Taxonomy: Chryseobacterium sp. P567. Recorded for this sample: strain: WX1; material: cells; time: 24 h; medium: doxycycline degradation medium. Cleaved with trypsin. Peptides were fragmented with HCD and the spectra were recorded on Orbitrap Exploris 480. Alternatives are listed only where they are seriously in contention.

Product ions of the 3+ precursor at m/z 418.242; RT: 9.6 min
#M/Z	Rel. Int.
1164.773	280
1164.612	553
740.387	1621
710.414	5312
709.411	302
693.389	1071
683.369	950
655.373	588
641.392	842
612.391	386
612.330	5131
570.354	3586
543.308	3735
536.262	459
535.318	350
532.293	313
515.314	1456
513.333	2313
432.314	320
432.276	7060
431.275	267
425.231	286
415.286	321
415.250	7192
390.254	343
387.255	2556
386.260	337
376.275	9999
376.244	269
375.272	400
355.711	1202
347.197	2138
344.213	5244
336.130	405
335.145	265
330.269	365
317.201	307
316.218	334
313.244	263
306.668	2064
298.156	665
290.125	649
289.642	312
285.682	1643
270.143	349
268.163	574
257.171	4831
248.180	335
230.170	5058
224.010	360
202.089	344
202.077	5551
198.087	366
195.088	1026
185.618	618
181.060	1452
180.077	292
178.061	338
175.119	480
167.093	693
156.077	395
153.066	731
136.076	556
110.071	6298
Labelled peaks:
* 376.28 = y1 +K[TMT6plex]
* 513.33 = y2 +H
* 257.17 = y2(2+)
* 570.35 = y3 +G
* 285.68 = y3(2+)
* 641.39 = y4 +A
* 710.41 = y5 +S[Dehydrated]
* 355.71 = y5(2+)
* 344.21 = b1 +[TMT6plex]-N
* 415.25 = b2 +A
* 543.31 = b3 +Q
* 612.33 = b4 +S[Dehydrated]
* 683.37 = b5 +A
* 740.39 = b6 +G
* 693.39 = y5-NH3
* 347.20 = y5-NH3(2+)
* 316.22 = a1
* 387.26 = a2
* 515.31 = a3
* 655.37 = a5
* 167.09 = internal GH-CO
* 180.08 = internal QS[Dehydrated]-H2O
* 195.09 = internal GH
* 198.09 = internal QS[Dehydrated]
* 335.15 = internal S[Dehydrated]AGH
* 110.07 = H immonium
* 230.17 = whole tag
Call: [TMT6plex]-NAQS[Dehydrated]AGHK[TMT6plex] (confidence 90%)
Chemical formula: C48[13C]8H91N15[15N]2O15
Backbone bonds with an ion: 7 of 7
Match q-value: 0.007
Neutral mass: 1251.704 Da